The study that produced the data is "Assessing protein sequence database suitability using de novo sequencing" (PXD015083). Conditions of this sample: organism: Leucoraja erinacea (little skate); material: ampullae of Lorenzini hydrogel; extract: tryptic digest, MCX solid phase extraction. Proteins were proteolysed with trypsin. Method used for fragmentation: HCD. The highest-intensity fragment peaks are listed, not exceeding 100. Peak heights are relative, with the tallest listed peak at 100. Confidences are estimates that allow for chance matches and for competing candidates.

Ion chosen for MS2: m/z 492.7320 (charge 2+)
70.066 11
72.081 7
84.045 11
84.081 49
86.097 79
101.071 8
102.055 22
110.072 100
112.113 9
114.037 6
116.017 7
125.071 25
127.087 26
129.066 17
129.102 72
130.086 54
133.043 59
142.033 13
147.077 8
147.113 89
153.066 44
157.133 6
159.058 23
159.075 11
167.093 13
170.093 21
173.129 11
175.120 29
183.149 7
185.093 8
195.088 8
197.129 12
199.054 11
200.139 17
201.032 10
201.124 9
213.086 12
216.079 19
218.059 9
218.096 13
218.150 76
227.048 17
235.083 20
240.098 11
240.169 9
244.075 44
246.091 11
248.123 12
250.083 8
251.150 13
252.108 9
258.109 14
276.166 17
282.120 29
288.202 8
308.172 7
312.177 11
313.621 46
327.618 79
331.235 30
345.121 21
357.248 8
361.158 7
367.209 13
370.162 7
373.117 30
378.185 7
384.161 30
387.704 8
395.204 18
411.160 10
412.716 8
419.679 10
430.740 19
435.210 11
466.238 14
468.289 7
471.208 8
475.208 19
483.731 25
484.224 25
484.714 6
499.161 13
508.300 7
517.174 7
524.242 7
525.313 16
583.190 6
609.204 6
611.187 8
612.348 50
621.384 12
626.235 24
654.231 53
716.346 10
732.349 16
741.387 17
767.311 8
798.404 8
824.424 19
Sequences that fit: {"(+26)-C(cam)GESGHLAK": "60%"}
Interpreted peaks:
y1: 147.113
y2: 218.150
y3: 331.235
y4: 468.289
y5: 525.313
y6: 612.348
y7: 741.387
y8: 798.404
b2: 244.075
b3: 373.117
b5: 517.174
b6: 654.231
b6++: 327.618
b7: 767.311
b7++: 384.161
b8++: 419.679
y1-H2O: 129.102
y1-NH3: 130.086
y2-H2O: 200.139
y2-NH3: 201.124
b5-H2O: 499.161
a1: 159.058
a2: 216.079
a3: 345.121
a6: 626.235
prec-H2O++: 483.731
prec-NH3++: 484.224
internal-GH-CO: 167.093
internal-GH: 195.088
internal-HL: 251.150
internal-SGH: 282.120
internal-GHL: 308.172
internal-SGHL: 395.204
internal-ESGH: 411.160
immonium E-H2O: 84.045
immonium K-NH3: 84.081
immonium L/I: 86.097
immonium E: 102.055
immonium H: 110.072
immonium C(cam): 133.043